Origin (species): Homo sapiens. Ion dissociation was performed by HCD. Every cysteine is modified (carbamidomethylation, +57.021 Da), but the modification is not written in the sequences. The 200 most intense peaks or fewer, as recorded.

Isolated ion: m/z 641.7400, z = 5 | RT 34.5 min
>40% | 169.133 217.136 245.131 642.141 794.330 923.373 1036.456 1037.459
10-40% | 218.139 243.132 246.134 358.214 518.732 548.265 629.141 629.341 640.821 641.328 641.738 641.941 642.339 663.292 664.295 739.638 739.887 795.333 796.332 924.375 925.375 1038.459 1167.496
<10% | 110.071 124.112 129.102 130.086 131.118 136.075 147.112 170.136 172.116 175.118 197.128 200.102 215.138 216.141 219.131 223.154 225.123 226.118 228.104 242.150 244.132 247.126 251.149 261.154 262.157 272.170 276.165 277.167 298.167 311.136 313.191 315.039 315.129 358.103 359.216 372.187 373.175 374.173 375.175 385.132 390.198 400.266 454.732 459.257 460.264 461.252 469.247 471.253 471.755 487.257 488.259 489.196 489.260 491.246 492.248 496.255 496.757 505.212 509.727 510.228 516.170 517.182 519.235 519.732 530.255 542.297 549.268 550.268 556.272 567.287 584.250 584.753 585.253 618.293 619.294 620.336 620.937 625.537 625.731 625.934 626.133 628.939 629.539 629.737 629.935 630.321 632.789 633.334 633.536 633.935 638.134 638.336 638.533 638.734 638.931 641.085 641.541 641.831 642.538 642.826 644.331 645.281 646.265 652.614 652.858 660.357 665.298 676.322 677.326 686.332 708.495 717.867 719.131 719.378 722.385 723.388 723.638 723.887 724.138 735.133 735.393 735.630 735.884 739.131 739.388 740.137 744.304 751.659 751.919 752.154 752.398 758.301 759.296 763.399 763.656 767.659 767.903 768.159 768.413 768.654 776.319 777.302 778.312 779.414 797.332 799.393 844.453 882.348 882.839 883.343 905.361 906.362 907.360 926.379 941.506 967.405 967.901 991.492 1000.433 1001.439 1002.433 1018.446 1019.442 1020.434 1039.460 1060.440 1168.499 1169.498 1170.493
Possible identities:
1) ALVSKKLNVTEQEKIDKLMIEMDGTENK | high, 90%
Mods: none; Chemical formula: C137H238N36O47S2; Calculated mass: 3203.6782 Da; Bonds covered: 10 of 27; Source protein: Alpha-enolase (ENO1, P06733)
Annotation:
129.10,y1-H2O
130.09,y1-NH3
147.11,y1
215.14,internal IE-CO
216.14,internal IE-CO isotope
217.14,internal LM-CO
218.14,internal LM-CO isotope
225.12,internal IE-H2O
243.13,internal IE
245.13,internal LM
246.13,internal LM isotope
261.15,y2
262.16,y2 isotope
358.21,internal LMI
359.22,internal LMI isotope
372.19,y3-H2O
374.17,internal MIE
375.18,internal MIE isotope
390.20,y3
487.26,internal LMIE
488.26,internal LMIE isotope
489.20,internal IEMD
489.26,internal LMIE 2nd isotope
491.25,y4
492.25,y4 isotope
505.21,internal MIEM
509.73,y9-H2O++
510.23,y9-H2O++ isotope
518.73,y9++
519.24,y9++ isotope
519.73,y9++ 2nd isotope
530.26,y5-H2O
548.27,y5
549.27,y5 isotope
550.27,y5 2nd isotope
584.25,y10++
584.75,y10++ isotope
585.25,y10++ 2nd isotope
638.13,p-H2O^5
638.34,p-NH3^5
638.53,p-NH3^5 isotope
638.73,p-NH3^5 2nd isotope
638.93,p-NH3^5 3rd isotope
641.74,p^5
641.94,p^5 isotope
642.14,p^5 2nd isotope
642.34,p^5 3rd isotope
645.28,y6-H2O
646.27,y6-NH3
663.29,y6
664.30,y6 isotope
665.30,y6 2nd isotope
776.32,y7-H2O
777.30,y7-NH3
778.31,y7-NH3 isotope
794.33,y7
795.33,y7 isotope
796.33,y7 2nd isotope
797.33,y7 3rd isotope
905.36,y8-H2O
906.36,y8-H2O isotope
907.36,y8-H2O 2nd isotope
923.37,y8
924.38,y8 isotope
925.38,y8 2nd isotope
926.38,y8 3rd isotope
1018.45,y9-H2O
1019.44,y9-H2O isotope
1036.46,y9
1037.46,y9 isotope
1038.46,y9 2nd isotope
1039.46,y9 3rd isotope
1167.50,y10
1168.50,y10 isotope
1169.50,y10 2nd isotope
1170.49,y10 3rd isotope